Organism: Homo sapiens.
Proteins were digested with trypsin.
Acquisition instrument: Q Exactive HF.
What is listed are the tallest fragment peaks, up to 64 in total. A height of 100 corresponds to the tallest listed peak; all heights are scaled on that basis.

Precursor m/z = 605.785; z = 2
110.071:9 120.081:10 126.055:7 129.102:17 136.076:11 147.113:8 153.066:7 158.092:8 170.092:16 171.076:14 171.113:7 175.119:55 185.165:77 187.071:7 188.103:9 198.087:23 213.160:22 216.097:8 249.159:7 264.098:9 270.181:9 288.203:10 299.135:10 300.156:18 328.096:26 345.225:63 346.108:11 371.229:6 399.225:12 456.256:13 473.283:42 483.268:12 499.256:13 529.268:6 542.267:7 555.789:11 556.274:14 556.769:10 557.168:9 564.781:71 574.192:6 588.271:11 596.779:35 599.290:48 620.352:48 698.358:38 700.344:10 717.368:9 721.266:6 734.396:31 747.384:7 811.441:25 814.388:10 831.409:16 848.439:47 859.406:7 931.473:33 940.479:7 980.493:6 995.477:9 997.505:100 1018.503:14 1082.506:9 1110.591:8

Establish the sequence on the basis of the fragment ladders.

Precursor neutral mass is 1209.555 Da (m/z 605.785, charge state 2+).

Take water plus a proton (19.018) as the start and read the y series from the C-terminus:
y1 175.119: +156.101 = R
y2 288.203: +113.084 = L/I
y3 345.225: +57.022 = G
y4 473.283: +128.058 = Q
y5 620.352: +147.069 = F
y6 734.396: +114.044 = N
y7 848.439: +114.043 = N
y8 995.477: +147.038 = M(+15.99)
y9 1082.506: +87.029 = S
Interval from the last y ion to the full peptide (MH+): 128.06 = Q

The matched sequence, QSM[Oxidation]NNFQGLR, has a theoretical mass of 1209.556 Da. The steps do not tell L from I, so the letters chosen there are not shown by the ladders.

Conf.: firm
Fragment assignments:
F immonium 120.081
y1-NH3+ 158.092
y1+ 175.119
a2+ 188.103
b2-H2O+ 198.087
b2+ 216.097
y2+ 288.203
b3-CH4SO+ 299.135
y3+ 345.225
b3-NH3+ 346.108
y4-NH3+ 456.256
y4+ 473.283
b5-NH3+ 574.192
precursor-H2O++ 596.779
y5+ 620.352
y6-NH3+ 717.368
b6-NH3+ 721.266
y6+ 734.396
y7-NH3+ 831.409
y7+ 848.439
y8-CH4SO+ 931.473
y8+ 995.477
y9-CH4SO+ 1018.503
y9+ 1082.506